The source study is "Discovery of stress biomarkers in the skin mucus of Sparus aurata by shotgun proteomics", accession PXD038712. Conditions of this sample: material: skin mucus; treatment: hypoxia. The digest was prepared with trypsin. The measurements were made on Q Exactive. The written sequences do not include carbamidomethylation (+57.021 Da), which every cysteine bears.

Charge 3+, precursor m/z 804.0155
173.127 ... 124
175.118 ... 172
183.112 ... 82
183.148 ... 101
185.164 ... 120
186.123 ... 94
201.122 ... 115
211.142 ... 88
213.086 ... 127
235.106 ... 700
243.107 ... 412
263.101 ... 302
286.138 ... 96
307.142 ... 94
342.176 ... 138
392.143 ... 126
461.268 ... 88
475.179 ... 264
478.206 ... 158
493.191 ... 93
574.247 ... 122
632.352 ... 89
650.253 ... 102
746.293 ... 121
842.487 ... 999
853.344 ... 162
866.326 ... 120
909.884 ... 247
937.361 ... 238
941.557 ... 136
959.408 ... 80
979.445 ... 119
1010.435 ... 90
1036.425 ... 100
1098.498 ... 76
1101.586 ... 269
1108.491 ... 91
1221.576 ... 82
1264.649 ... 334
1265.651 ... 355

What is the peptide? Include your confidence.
{"DFETVLVDACSHVASEGDGNCK": "99%"}

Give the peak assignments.
  235.11 a2
  263.10 b2
  475.18 b4-H2O
  909.88 y17 2+
  937.36 y9
  853.34 y16 2+
  478.21 y4
  392.14 b3
  173.13 TV-CO internal
  574.25 b5-H2O
  746.29 y14 2+
  866.33 y8
  201.12 TV internal
  650.25 y6
  1036.43 y10
  286.14 VDA internal
  307.14 y2
  493.19 b4
  183.11 TV-H2O internal
Likely interfering peptide: WETGMPSTSPIIESDCGVLNSK, charge 3, m/z 803.37; its peaks: y4 461.27, y9 979.45, y10 1108.49, y11 1221.58